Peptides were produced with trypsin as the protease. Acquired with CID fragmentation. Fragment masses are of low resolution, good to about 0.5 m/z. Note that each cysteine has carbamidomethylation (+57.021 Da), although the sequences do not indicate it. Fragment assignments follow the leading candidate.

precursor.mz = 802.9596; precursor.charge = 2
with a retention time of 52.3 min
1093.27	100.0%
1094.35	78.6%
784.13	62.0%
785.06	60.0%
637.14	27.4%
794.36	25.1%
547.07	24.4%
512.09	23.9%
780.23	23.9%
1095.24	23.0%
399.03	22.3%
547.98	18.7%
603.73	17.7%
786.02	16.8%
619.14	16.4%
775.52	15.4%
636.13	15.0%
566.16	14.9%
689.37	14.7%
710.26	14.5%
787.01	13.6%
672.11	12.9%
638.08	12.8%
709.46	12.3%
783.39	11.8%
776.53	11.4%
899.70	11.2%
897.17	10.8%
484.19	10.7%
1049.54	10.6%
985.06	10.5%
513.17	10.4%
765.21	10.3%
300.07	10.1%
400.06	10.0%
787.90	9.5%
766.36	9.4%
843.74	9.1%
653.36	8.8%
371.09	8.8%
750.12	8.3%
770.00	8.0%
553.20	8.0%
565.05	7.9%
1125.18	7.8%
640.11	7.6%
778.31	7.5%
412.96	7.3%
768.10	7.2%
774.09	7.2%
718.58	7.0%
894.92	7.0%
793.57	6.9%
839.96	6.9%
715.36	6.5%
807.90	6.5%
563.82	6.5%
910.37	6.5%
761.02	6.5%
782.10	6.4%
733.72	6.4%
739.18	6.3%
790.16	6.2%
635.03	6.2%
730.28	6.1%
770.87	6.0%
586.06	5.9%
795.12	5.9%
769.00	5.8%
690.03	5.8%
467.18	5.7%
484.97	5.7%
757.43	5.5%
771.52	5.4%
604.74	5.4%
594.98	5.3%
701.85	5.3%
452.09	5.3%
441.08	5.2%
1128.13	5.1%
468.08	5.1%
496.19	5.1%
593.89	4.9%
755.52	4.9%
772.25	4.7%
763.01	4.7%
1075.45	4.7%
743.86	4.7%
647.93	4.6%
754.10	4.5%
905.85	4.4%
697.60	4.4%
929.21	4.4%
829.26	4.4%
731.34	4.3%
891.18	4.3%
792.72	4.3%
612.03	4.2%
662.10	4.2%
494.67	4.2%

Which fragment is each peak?
496.19 -> y4; 553.20 -> y5 +G; 640.11 -> y6 +S; 739.18 -> y7 +V; 897.17 -> y9 +GT; 1093.27 -> y11 +PV; 547.07 -> y11++; 603.73 -> y12++ +I; 653.36 -> y13++ +V; 300.07 -> b3 +ADL; 399.03 -> b4 +V; 512.09 -> b5 +I; 765.21 -> b8 +PVG; 1075.45 -> y11-H2O; 371.09 -> a4; 484.19 -> a5; 513.17 -> b5 iso1; 1094.35 -> y11 iso1

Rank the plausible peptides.
ADLVIPVGTVSGIHAR 99%

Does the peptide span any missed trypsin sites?
The peptide contains none.

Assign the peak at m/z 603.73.
The peak at m/z 603.73 belongs to y12++, i.e. the last 12 residues (IPVGTVSGIHAR), charge 2+.

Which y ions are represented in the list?
y4, y5, y6, y7, y9, y11, y12 and y13.

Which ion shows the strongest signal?
The peak at m/z 1093.27 is y11: the last 11 residues (PVGTVSGIHAR), charge 1+.